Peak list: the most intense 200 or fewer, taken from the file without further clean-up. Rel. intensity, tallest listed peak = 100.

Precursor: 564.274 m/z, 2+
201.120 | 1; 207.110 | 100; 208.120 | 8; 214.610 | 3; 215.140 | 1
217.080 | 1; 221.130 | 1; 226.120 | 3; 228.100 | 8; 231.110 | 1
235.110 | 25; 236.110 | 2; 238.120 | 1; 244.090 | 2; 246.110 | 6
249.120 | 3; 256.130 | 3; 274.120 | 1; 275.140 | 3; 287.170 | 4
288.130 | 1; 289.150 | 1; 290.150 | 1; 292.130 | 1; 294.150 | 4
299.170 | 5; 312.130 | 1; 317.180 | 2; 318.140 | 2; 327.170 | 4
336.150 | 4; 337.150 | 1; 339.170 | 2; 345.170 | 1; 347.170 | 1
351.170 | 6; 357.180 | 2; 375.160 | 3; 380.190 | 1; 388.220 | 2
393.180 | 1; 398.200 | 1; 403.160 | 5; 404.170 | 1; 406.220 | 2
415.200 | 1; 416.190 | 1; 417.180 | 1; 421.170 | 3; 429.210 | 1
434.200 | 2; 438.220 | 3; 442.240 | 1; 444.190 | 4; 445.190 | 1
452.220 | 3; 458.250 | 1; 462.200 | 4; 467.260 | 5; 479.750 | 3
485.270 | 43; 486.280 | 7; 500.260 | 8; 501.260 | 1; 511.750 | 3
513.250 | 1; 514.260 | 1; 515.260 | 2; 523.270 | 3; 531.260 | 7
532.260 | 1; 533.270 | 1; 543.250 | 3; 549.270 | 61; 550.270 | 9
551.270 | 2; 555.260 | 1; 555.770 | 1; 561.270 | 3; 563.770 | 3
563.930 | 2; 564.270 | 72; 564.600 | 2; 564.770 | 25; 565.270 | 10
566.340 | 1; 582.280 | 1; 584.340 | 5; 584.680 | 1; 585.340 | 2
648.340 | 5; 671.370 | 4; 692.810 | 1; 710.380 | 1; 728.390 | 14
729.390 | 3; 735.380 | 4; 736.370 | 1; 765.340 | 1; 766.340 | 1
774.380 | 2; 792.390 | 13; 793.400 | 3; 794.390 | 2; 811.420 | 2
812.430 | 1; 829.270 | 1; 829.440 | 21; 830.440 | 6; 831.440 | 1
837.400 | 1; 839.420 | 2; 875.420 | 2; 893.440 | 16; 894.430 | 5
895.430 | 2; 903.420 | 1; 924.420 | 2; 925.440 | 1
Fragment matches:
mz,ion
294.150,y2
351.170,y3
452.220,y4
549.270,y5
275.140,y5^2
648.340,y6
735.380,y7
792.390,y8
893.440,y9
235.110,b2
336.150,b3
393.180,b4
287.170,y3-CH4SO
388.220,y4-CH4SO
434.200,y4-H2O
485.270,y5-CH4SO
531.260,y5-H2O
584.340,y6-CH4SO
671.370,y7-CH4SO
774.380,y8-H2O
829.440,y9-CH4SO
875.420,y9-H2O
438.220,y9-H2O^2
511.750,y10-H2O^2
318.140,b3-H2O
375.160,b4-H2O
462.200,b5-H2O
561.270,b6-H2O
207.110,a2
555.260,parent-H2O^2
555.770,parent-NH3^2
228.100,internal TGS-H2O
238.120,internal PTG-H2O
246.110,internal TGS
256.130,internal PTG
337.150,b3 iso1
532.260,y5-H2O iso1
550.270,y5 iso1
551.270,y5 iso2
585.340,y6-CH4SO iso1
793.400,y8 iso1
830.440,y9-CH4SO iso1
831.440,y9-CH4SO iso2
What it could be:
  SFTGSVPTGM[Oxidation]K - 0.99
PTMs: oxidation on M10 | Molecular formula: C48H78N12O17S | Calculated monoisotopic mass: 1126.5329 Da | Share of listed intensity explained: 60% | Backbone bonds with an ion: 8 of 10 | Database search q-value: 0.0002 | Source protein: 4-trimethylaminobutyraldehyde dehydrogenase (Aldh9a1, Q9JLJ3) | Precursor neutral mass: 1126.533 Da | Termini: one end was not made by the enzyme

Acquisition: The material is from Rattus norvegicus. The study compares the hepatotoxicity of 3-n-butylphthalide and its major metabolites in primary human and rat hepatocytes, and maps covalent protein adducts formed by the reactive metabolite 3-OH-NBP. It also tests whether glutathione or N-acetylcysteine reduces these adducts. The single deposited run appears to be a control sample from rat hepatocytes. Digestion enzyme: trypsin. Spectrometer: Q Exactive HF-X.